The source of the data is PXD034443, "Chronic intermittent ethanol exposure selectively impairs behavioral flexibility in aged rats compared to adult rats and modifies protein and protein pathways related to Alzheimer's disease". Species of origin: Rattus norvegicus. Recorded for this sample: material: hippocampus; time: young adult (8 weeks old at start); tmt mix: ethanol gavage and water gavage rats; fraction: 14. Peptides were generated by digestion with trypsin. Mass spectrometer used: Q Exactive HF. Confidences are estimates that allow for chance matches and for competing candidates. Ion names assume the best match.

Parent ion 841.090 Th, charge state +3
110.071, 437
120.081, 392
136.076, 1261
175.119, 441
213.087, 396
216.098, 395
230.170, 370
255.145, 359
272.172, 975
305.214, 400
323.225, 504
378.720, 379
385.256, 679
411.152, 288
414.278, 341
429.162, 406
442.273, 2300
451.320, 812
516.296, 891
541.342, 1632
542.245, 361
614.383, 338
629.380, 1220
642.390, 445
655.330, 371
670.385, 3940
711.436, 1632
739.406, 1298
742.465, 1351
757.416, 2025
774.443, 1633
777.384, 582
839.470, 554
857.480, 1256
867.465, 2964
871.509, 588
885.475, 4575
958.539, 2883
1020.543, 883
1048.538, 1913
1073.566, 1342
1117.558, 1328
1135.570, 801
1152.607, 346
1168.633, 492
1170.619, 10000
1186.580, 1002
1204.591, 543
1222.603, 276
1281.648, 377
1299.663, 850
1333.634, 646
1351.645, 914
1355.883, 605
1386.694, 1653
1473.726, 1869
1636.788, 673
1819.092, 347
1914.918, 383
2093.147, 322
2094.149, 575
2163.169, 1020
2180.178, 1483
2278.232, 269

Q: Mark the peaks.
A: y1 at 175.119, y2 at 272.172, y3 at 385.256, y4 at 516.296, y5 at 629.380, y6 at 742.465, y7 at 871.509, y8 at 958.539, y9 at 1073.566, y10 at 1170.619, y11 at 1299.663, y12 at 1386.694, y13 at 1473.726, y14 at 1636.788, b1 at 442.273, b2 at 541.342, b3 at 670.385, b4 at 757.416, b5 at 885.475, b6 at 1048.538, b7 at 1135.570, b8 at 1222.603, b9 at 1351.645, y2-NH3 at 255.145, y10-H2O at 1152.607, y11-H2O at 1281.648, b4-H2O at 739.406, b5-H2O at 867.465, b7-H2O at 1117.558, b8-H2O at 1204.591, b9-H2O at 1333.634, a1 at 414.278, a3 at 642.390, a5 at 857.480, a6 at 1020.543, int(PD) at 213.087, int(SQ) at 216.098, int(SEPD) at 429.162, int(PDSEL) at 542.245, int(PDSELL) at 655.330, immonium H at 110.071, immonium Y at 136.076, intact tag at 305.214

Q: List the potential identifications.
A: [+304.2071]-HVESQYSSEPDSELLMLPR
Assignment confidence: 0.99

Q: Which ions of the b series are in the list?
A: b1, b2, b3, b4, b5, b6, b7, b8 and b9.

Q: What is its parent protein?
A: Regulating synaptic membrane exocytosis protein 1 (Rims1, Q9JIR4), residues 1021 to 1039.

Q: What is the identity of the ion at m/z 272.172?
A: m/z 272.172 is identified as y2, representing the last 2 residues (PR), charge 1+.